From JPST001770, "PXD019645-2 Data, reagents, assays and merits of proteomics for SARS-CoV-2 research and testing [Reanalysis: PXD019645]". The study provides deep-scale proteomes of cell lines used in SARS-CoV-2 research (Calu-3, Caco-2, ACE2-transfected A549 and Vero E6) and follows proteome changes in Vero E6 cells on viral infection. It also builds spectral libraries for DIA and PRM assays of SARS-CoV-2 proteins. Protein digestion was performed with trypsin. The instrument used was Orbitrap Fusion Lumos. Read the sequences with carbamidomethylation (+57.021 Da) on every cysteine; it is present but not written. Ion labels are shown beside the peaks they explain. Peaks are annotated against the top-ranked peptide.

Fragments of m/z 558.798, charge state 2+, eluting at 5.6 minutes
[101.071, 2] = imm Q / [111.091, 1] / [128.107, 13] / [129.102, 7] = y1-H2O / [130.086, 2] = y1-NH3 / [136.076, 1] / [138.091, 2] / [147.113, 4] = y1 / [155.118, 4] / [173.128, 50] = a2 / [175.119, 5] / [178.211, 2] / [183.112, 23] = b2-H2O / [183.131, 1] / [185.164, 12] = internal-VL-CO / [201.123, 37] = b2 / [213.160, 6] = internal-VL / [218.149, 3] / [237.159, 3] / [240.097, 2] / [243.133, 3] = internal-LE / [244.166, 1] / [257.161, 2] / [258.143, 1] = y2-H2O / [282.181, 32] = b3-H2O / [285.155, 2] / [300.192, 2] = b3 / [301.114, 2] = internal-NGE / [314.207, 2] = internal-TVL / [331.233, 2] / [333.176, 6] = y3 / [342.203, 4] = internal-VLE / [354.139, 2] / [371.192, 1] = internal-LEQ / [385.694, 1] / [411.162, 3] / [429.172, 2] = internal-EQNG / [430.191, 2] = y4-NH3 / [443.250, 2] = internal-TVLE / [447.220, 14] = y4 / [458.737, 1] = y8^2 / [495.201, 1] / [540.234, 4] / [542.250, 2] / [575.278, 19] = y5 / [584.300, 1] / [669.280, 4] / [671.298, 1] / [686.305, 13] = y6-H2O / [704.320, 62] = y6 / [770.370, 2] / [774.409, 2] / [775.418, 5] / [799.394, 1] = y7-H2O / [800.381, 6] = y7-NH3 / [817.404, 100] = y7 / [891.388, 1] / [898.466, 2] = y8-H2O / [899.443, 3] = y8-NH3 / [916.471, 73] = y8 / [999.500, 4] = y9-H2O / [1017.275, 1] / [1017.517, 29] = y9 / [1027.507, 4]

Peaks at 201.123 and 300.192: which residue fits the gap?
Peak-to-peak difference 99.069; matches valine (V), residue mass 99.068.

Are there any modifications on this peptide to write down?
Nope.

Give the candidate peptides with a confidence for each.
VTVLEQNGEK
Probability: 99%